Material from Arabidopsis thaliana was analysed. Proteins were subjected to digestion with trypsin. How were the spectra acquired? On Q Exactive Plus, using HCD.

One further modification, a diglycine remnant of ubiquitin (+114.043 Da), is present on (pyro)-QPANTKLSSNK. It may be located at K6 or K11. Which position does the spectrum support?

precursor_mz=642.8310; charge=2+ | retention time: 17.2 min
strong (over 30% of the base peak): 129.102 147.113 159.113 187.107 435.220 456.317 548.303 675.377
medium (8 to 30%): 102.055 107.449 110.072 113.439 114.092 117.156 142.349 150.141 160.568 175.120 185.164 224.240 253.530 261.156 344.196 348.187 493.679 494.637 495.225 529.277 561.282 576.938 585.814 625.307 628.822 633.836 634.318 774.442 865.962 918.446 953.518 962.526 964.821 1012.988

Putting the modification on K6 matches y1 at 147.113, y4 at 435.220 and y5 at 548.303; putting it on K11 does not. Site = K6; peptide = (pyro)-QPANTK(gg)LSSNK.

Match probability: 99%
Matched peaks:
147.113 → y1
261.156 → y2
348.187 → y3
435.220 → y4
548.303 → y5
129.102 → y1-H2O
634.318 → parent-NH3^2+